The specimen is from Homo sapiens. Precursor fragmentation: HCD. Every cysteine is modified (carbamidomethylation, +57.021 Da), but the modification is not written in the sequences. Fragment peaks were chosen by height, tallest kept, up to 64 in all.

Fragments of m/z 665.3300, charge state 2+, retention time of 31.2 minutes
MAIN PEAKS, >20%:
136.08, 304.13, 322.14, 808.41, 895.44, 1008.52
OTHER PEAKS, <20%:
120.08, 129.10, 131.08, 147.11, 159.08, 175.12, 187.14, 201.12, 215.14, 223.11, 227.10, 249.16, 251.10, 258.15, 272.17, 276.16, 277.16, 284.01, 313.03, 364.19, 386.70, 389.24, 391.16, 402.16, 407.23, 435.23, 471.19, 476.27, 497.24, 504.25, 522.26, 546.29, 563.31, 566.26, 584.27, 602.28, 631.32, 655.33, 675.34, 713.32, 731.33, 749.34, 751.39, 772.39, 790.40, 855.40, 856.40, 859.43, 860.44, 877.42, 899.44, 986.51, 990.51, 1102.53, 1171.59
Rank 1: ASYISGSTSSIEK
Confidence: firm
Mods: none
Formula: C56H92N14O23
Precursor error: -0.4 ppm
Intensity explained: 79%
Protein match: Renin (REN, P00797)
Position in protein: 295-307
Species: Homo sapiens
Order not fixed by the main ion series: A1-S2, S7-T8
Peak assignments: {"147.11": "y1", "276.16": "y2", "389.24": "y3", "476.27": "y4", "563.31": "y5", "751.39": "y7", "808.41": "y8", "895.44": "y9", "1008.52": "y10", "1171.59": "y11", "159.08": "b2", "322.14": "b3", "435.23": "b4", "522.26": "b5", "129.10": "y1-18", "258.15": "y2-18", "790.40": "y8-18", "877.42": "y9-18", "990.51": "y10-18", "304.13": "b3-18", "504.25": "b5-18", "131.08": "a2", "407.23": "a4", "201.12": "internal-IS", "223.11": "internal-SY-28", "249.16": "internal-YI-28", "251.10": "internal-SY", "277.16": "internal-YI", "364.19": "internal-SYI", "136.08": "immonium Y"}